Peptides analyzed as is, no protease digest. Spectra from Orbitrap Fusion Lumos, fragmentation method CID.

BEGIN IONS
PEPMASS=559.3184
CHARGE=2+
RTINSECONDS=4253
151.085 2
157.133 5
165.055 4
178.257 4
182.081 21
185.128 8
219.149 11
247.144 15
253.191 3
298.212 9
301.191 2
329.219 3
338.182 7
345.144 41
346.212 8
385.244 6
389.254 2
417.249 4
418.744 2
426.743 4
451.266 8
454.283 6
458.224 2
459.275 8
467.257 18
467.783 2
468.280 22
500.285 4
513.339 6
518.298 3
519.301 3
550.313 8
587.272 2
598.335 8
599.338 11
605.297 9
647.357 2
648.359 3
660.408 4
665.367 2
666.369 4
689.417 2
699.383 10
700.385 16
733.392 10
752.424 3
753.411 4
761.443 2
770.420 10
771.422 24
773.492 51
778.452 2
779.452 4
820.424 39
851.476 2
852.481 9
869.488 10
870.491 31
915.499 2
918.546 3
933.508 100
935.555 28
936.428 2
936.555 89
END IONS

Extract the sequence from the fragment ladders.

From precursor m/z 559.3184 and charge 2+, the neutral mass comes to 1116.622 Da.

Take water plus a proton (19.018) as the start and read the y series from the C-terminus:
y1 182.081: +163.063 = Y
y2 345.144: +163.063 = Y
y3 458.224: +113.080 = L/I
y4 605.297: +147.073 = F
y5 733.392: +128.095 = K
y6 820.424: +87.032 = S
y7 933.508: +113.084 = L/I
Delta mass, final y ion to intact peptide (MH+): 184.12 = possibly A + L/I

b ladder, read from the N-terminal end, beginning with a proton (1.007):
b2 185.128: +184.121 = possibly A + L/I
b3 298.212: +113.084 = L/I
b4 385.244: +87.032 = S
b5 513.339: +128.095 = K
b6 660.408: +147.069 = F
b7 773.492: +113.084 = L/I
b8 936.555: +163.063 = Y
Taking water and the last b ion from MH+ leaves 163.06 = Y

These steps get as far as [184.121]LSKFLYY, leaving the gaps open. Leu and Ile weigh the same, so both are written L.

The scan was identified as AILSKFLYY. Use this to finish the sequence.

Gap 184.121 -> AI (184.121)
The peptide's calculated mass is 1116.622 Da.

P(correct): 99%
Matched peaks: a2 at 157.133, y1 at 182.081, b2 at 185.128, b3 at 298.212, internal LSK at 329.219, y2 at 345.144, b4 at 385.244, internal KFL at 389.254, y3 at 458.224, y7^2 at 467.257, b5 at 513.339, prec-18^2 at 550.313, y4 at 605.297, b6 at 660.408, y5 at 733.392, b7 at 773.492, y6 at 820.424, y7-18 at 915.499, b8-18 at 918.546, y7 at 933.508, b8 at 936.555
Further peaks fit a co-eluting peptide: VFVATFLRY [z=2] - b2 at 247.144, y2 at 338.182, b3 at 346.212, b4 at 417.249, y3 at 451.266, b5 at 518.298, y4 at 598.335, b6 at 665.367, y5 at 699.383, y6 at 770.420, b7 at 778.452, y7 at 869.488